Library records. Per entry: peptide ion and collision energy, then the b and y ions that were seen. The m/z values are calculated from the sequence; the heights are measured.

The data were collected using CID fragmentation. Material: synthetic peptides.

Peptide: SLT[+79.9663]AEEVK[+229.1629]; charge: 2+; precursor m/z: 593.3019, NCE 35
201.123 3 b2+
376.276 100 y1+
382.137 7 b3+
402.737 2 y5++
453.174 6 b4+
475.344 59 y2+
493.244 6 y6++
549.786 7 y7++
582.217 26 b5+
604.387 63 y3+
711.260 19 b6+
733.429 37 y4+
804.466 14 y5+
810.328 25 b7+
985.480 6 y6+

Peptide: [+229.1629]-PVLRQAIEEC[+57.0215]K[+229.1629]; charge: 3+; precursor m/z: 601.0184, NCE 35
268.657 2 y2++
348.242 8 b4++
376.276 9 y1+
412.271 3 b5++
426.291 7 b2+
447.790 7 b6++
504.332 7 b7++
536.306 19 y2+
539.375 7 b3+
568.853 29 b8++
631.840 2 y8++
633.374 18 b9++
665.349 19 y3+
688.382 4 y9++
695.477 3 b4+
713.390 4 b10++
737.916 6 y10++
794.392 17 y4+
823.535 100 b5+
894.572 2 b6+
907.476 5 y5+
978.513 3 y6+
1007.656 2 b7+
1106.571 2 y7+
1136.699 2 b8+
1265.741 1 b9+

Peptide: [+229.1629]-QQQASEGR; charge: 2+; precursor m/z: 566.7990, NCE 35
175.119 7 y1+
232.140 58 y2+
358.229 23 b1+
361.183 3 y3+
388.188 1 y7++
448.215 6 y4+
486.287 23 b2+
519.252 15 y5+
614.346 22 b3+
647.311 12 y6+
685.383 29 b4+
772.415 25 b5+
775.369 25 y7+
901.458 100 b6+
958.479 18 b7+

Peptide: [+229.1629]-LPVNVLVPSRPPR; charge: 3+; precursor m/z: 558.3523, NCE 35
175.119 3 y1+
263.166 2 y4++
306.682 1 y5++
343.254 27 b1+
355.209 25 y6++
369.224 16 y3+
404.743 10 y7++
440.307 1 b2+
461.285 7 y8++
510.819 4 y9++
525.326 4 y4+
539.375 43 b3+
567.841 1 y10++
612.358 2 y5+
617.375 1 y11++
652.916 14 b10++
653.418 61 b4+
665.901 100 y12++
709.410 48 y6+
749.969 7 b12++
752.487 44 b5+
808.479 9 y7+
865.571 16 b6+
921.563 4 y8+
964.639 10 b7+

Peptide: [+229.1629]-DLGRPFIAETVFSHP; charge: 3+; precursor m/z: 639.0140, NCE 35
336.206 3 b4++
345.197 3 b1+
458.281 1 b2+
514.808 2 b7++
550.327 1 b8++
574.293 1 y10++
586.298 3 y5+
614.848 7 b9++
622.819 2 y11++
665.372 13 b10++
671.404 1 b4+
687.346 1 y6+
700.870 3 y12++
714.906 35 b11++
785.922 2 y14++
788.440 49 b12++
831.956 100 b13++
887.426 4 y8+
900.486 15 b14++

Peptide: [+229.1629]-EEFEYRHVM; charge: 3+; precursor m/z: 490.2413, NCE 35
150.058 3 y1+
249.127 7 y2+
353.179 29 y5++
359.213 7 b1+
386.186 2 y3+
417.700 2 y6++
542.287 16 y4+
610.799 100 b7++
635.324 7 b3+
660.333 56 b8++
705.350 7 y5+
764.366 18 b4+
834.393 2 y6+